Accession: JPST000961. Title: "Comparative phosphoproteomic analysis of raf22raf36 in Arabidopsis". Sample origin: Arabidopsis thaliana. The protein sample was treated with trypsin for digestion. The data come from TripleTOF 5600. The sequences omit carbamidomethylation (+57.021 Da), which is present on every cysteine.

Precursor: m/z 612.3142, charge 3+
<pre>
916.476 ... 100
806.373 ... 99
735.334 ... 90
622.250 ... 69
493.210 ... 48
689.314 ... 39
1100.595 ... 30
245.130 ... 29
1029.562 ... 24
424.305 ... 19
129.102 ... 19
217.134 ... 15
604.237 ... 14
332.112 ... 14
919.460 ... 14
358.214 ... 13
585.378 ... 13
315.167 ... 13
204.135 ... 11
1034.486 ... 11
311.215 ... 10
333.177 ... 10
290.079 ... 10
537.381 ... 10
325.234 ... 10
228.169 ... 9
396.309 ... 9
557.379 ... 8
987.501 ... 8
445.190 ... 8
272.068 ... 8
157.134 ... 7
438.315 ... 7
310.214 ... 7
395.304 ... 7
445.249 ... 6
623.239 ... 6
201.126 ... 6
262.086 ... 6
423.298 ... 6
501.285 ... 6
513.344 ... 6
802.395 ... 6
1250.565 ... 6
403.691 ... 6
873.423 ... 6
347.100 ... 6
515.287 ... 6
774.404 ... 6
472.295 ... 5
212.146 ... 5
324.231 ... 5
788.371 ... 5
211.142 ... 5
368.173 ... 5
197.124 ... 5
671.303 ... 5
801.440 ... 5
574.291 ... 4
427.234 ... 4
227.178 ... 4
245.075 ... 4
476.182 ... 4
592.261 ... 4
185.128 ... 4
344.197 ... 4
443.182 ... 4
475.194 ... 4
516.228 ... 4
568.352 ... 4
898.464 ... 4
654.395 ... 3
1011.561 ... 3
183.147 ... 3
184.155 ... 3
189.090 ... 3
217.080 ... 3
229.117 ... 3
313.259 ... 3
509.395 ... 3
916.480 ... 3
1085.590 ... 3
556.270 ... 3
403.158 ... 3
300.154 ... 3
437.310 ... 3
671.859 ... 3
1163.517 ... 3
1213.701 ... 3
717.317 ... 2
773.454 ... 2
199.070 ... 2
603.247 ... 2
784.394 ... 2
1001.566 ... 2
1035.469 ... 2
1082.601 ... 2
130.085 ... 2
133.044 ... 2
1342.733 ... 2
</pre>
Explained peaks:
204.14	y(2)
333.18	y(3)
493.21	y(4)
622.25	y(5)
735.33	y(6)
368.17	y(6)²⁺
806.37	y(7)
403.69	y(7)²⁺
919.46	y(8)
1034.49	y(9)
1163.52	y(10)
1250.57	y(11)
228.17	b(2)
472.30	b(4)
585.38	b(5)
801.44	b(7)
916.48	b(8)
1029.56	b(9)
515.29	b(9)²⁺
1100.60	b(10)
1213.70	b(11)
1342.73	b(12)
671.86	b(12)²⁺
129.10	y(1)-H2O
130.09	y(1)-NH3
315.17	y(3)-H2O
475.19	y(4)-H2O
476.18	y(4)-NH3
604.24	y(5)-H2O
717.32	y(6)-H2O
788.37	y(7)-H2O
211.14	b(2)-NH3
568.35	b(5)-NH3
654.40	b(6)-H2O
898.46	b(8)-H2O
1011.56	b(9)-H2O
1082.60	b(10)-H2O
557.38	a(5)
773.45	a(7)
1001.57	a(9)
157.13	int IA-CO
185.13	int IA
201.13	int IS
217.13	int PF-CO
229.12	int DI
245.08	int ED
245.13	int PF
262.09	int EC-CO
290.08	int EC
300.15	int DIA
332.11	int SED
344.20	int VPF
347.10	int CEG
358.21	int PFI
445.25	int PFIS
574.29	int PFISE
689.31	int PFISED
133.04	imm. C(cam)
Top candidate: KVPFISEDIALECEGK, secure, 99%
Elemental formula: C81H131N19O27S | Theoretical neutral mass: 1833.9183 Da | Matched intensity: 79% | Backbone bonds with an ion: 12 of 15 | From protein: Photosystem I reaction center subunit N, chloroplastic (PSAN, P49107) | Organism: Arabidopsis thaliana | Observed mass: 1833.921 Da | Order not fixed by the main ion series: K1-V2, P3-F4, G15-K16